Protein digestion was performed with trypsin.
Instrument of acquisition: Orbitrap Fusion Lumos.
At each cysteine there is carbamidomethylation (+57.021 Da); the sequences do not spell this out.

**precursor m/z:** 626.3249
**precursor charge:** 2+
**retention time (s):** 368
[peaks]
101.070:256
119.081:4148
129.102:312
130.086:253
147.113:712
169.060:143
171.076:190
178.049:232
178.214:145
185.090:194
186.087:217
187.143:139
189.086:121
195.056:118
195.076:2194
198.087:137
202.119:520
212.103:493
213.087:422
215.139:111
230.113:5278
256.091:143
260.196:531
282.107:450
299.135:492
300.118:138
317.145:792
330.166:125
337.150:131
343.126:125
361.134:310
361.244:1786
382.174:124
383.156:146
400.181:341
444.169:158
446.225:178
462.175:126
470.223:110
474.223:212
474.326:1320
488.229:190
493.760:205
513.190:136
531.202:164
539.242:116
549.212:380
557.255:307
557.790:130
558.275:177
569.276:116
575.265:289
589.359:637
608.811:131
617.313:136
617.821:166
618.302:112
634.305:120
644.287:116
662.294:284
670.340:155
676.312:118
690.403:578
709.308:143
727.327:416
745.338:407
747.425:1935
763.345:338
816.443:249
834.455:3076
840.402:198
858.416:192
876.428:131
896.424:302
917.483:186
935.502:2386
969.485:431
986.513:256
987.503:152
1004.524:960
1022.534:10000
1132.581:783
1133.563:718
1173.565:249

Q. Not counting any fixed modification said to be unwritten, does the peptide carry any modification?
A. No reportable modification.

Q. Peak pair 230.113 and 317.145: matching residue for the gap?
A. The peaks are 87.032 apart, matching serine (S) with residue mass 87.032.

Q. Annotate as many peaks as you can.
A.
m/z 147.113: y1
m/z 260.196: y2
m/z 361.244: y3
m/z 474.326: y4
m/z 589.359: y5
m/z 690.403: y6
m/z 747.425: y7
m/z 834.455: y8
m/z 935.502: y9
m/z 1022.534: y10
m/z 230.113: b2
m/z 317.145: b3
m/z 129.102: y1-H2O
m/z 130.086: y1-NH3
m/z 816.443: y8-H2O
m/z 1004.524: y10-H2O
m/z 1132.581: y11-H2O
m/z 1133.563: y11-NH3
m/z 212.103: b2-H2O
m/z 213.087: b2-NH3
m/z 299.135: b3-H2O
m/z 300.118: b3-NH3
m/z 400.181: b4-H2O
m/z 202.119: a2
m/z 617.313: p-H2O(2+)
m/z 171.076: internal ST-H2O
m/z 187.143: internal IT-CO
m/z 189.086: internal ST
m/z 215.139: internal IT
m/z 330.166: internal TDI
m/z 361.134: internal SGTD
m/z 101.070: imm Q

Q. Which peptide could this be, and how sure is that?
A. TQSTSGTDITLK (99%)

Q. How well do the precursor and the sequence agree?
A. The calculated m/z comes out at 626.3250, for an error of -0.1 ppm.